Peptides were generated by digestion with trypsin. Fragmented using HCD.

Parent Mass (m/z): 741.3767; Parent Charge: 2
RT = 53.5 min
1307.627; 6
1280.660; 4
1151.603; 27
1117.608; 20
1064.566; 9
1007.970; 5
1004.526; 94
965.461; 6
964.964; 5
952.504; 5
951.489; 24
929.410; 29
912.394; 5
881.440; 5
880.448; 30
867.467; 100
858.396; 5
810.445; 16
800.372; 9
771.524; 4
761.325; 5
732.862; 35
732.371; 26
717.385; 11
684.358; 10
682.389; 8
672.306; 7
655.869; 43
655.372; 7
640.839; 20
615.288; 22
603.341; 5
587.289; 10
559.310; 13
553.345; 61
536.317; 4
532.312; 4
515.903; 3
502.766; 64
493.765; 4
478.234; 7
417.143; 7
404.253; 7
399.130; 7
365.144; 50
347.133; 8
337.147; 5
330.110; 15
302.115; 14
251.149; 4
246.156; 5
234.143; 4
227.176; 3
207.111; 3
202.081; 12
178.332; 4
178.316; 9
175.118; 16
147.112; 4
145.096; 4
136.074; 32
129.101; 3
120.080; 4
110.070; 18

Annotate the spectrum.
- y1 +R, 175.118
- y2 +A, 246.156
- y5 +PPL, 553.345
- y6 +E, 682.389
- y7 +Q, 810.445
- y8 +G, 867.467
- y9 +H, 1004.526
- y9^2, 502.766
- y10 +I, 1117.608
- y10^2, 559.310
- y11 +Y, 1280.660
- y11^2, 640.839
- y12^2 +S, 684.358
- b2 +NS, 202.081
- b3 +Y, 365.144
- b4 +I, 478.234
- b5 +H, 615.288
- b6 +G, 672.306
- b7 +Q, 800.372
- b8 +E, 929.410
- b12, 1307.627
- y5-NH3, 536.317
- y9-H2O^2, 493.765
- b3-H2O, 347.133
- b8-NH3, 912.394
- a3, 337.147
- a5, 587.289
- precursor-H2O^2, 732.371
- precursor-NH3^2, 732.862
- internal IH, 251.149
- imm(H), 110.070
- imm(Y), 136.074

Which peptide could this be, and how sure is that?
NSYIHGQEPPLAR - 99%